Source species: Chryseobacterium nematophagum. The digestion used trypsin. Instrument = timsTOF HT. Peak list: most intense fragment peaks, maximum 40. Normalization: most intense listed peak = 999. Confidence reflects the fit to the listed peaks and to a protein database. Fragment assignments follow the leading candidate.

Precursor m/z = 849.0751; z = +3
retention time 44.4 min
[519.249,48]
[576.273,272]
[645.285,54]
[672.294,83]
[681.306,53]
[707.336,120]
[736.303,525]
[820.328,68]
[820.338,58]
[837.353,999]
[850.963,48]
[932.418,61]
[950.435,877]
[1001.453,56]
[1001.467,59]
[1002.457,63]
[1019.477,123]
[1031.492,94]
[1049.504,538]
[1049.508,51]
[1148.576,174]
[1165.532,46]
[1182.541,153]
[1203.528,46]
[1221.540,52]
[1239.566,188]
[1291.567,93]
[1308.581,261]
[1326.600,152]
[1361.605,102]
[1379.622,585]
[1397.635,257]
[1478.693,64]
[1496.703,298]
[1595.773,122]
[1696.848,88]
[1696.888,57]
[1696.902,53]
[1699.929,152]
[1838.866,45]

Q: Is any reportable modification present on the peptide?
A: Yes; carbamidomethylation on C19.

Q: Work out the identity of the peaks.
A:
519.249 → y_5
576.273 → y_6
736.303 → y_7
837.353 → y_8
950.435 → y_9
1049.504 → y_10
1148.576 → y_11
1838.866 → y_18
707.336 → b_7
1019.477 → b_10
1182.541 → b_11
1239.566 → b_12
1326.600 → b_13
1397.635 → b_14
1496.703 → b_15
1595.773 → b_16
820.328 → y_8-17
932.418 → y_9-18
1031.492 → y_10-18
1001.467 → b_10-18
1002.457 → b_10-17
1308.581 → b_13-18
1379.622 → b_14-18
1478.693 → b_15-18

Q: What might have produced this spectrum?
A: TGLFSNSPTNYGSAVVLTC(cam)GSNGNK
Match confidence: confident

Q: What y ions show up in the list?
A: y5, y6, y7, y8, y9, y10, y11 and y18.

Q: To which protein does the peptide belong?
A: Uncharacterized protein (D1632_15980, A0A3M7L8X8), residues 571 to 595.

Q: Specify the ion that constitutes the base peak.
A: The annotation at m/z 837.353 is y_8, which stands for the last 8 residues (TCGSNGNK), charge 1+.

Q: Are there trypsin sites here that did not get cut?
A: Missed cleavages: none.